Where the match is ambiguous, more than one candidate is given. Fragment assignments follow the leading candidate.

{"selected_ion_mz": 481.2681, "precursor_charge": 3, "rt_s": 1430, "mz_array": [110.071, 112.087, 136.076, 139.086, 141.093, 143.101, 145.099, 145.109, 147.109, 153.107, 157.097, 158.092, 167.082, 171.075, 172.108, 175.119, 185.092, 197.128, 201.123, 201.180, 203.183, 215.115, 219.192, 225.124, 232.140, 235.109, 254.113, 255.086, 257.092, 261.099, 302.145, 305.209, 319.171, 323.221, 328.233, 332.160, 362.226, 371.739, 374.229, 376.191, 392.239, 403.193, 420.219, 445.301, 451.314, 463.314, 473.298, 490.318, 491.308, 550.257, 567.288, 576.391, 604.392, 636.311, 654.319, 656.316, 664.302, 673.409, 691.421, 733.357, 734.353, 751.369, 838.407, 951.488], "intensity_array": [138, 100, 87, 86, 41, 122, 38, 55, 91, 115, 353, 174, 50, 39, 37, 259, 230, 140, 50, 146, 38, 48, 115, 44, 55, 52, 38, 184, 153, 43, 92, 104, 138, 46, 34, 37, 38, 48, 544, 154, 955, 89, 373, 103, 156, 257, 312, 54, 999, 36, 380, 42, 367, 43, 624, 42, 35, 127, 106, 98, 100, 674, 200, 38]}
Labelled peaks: 112.087 immonium R-NH3, 157.097 int SP-CO, 158.092 y1-NH3, 167.082 int SP-H2O, 175.119 y1, 185.092 int SP, 201.123 int LS, 215.115 y2-NH3, 232.140 y2, 235.109 int SF, 302.145 y3-NH3, 319.171 y3, 332.160 int PSF, 376.191 y7²⁺, 392.239 b1, 403.193 y4-NH3, 420.219 y4, 463.314 a2, 473.298 b2-H2O, 491.308 b2, 550.257 y5-NH3, 567.288 y5, 576.391 a3, 604.392 b3, 636.311 y6-H2O, 654.319 y6, 673.409 b4-H2O, 691.421 b4, 733.357 y7-H2O, 734.353 y7-NH3, 751.369 y7, 838.407 y8, 951.488 y9
Candidates:
- (+304.21)-SVLSPSFTSGR - 0.99
Share of listed intensity explained: 72% | Cleavages seen: 10 of 10 | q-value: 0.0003 | Protein's organism: Ctenopharyngodon idella | Neutral mass: 1440.782 Da | Order not fixed by the main ion series: none

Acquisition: The digest was prepared with trypsin. Data acquired on Q Exactive.